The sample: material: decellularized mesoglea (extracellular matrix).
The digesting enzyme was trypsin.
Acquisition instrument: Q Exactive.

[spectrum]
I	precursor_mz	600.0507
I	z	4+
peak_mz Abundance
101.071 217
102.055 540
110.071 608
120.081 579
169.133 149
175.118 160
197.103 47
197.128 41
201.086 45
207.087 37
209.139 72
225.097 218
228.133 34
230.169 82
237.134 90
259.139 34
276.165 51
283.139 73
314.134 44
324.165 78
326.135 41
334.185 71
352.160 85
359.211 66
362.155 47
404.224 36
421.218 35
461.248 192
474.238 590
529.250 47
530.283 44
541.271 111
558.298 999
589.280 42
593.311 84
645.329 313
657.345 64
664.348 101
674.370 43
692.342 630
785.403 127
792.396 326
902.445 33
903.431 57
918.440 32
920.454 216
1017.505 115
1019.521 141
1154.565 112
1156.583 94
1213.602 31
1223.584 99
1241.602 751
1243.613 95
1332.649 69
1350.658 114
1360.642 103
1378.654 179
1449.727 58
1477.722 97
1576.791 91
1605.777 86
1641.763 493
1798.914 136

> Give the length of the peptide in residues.
19 residues in total.

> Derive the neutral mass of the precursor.
From (m/z − 1.00728) × 4 we get 2396.174 Da.

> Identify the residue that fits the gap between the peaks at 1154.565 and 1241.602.
Observed 87.037, residue mass 87.032, matched to serine (S).

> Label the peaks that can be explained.
y_1 +R at 175.12 | y_2 +T at 276.17 | y_3 +Q at 404.22 | y_4 +G at 461.25 | y_5 +P at 558.30 | y_6 +S at 645.33 | y_7 +F at 792.40 | y_8 +Q at 920.45 | y_9 +V at 1019.52 | y_10 +H at 1156.58 | y_11 +S at 1243.61 | y_14 +PVH at 1576.79 | b_1 +(tmt)-E at 359.21 | b_2 +D at 474.24 | b_4 +FA at 692.34 | b_6 +EP at 918.44 | b_7 +V at 1017.51 | b_8 +H at 1154.57 | b_9 +S at 1241.60 | b_10 +H at 1378.65 | b_11 +V at 1477.72 | b_12 +Q at 1605.78 | y_2-NH3 at 259.14 | y_5-NH3 at 541.27 | y_8-H2O at 902.45 | y_8-NH3 at 903.43 | b_9-H2O at 1223.58 | b_10-H2O at 1360.64 | a_3 at 593.31 | a_4 at 664.35 | a_9 at 1213.60 | a_10 at 1350.66 | a_11 at 1449.73 | internal PV-CO at 169.13 | internal HS-CO at 197.10 | internal PV at 197.13 | internal AE at 201.09 | internal HS-H2O at 207.09 | internal VH-CO at 209.14 | internal HS at 225.10 | internal VQ at 228.13 | internal VH at 237.13 | internal PGQ at 283.14 | internal VHS at 324.17 | internal PVH at 334.19 | internal HSH at 362.16 | internal PVHS at 421.22 | internal PVHSHV at 657.35 | immonium Q at 101.07 | immonium E at 102.06 | immonium H at 110.07 | immonium F at 120.08 | whole tag at 230.17

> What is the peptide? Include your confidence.
(tmt)-EDFAEPVHSHVQFSPGQTR
Match confidence: 99%

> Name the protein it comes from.
Cadherin domain-containing protein (NEMVEDRAFT_v1g207897, A7S788), residues 1710 to 1728; it is shared, with other genes numbering 1.

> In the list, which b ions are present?
b1, b2, b4, b6, b7, b8, b9, b10, b11 and b12.

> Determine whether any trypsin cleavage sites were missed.
None were missed.

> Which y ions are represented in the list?
y1, y2, y3, y4, y5, y6, y7, y8, y9, y10, y11 and y14.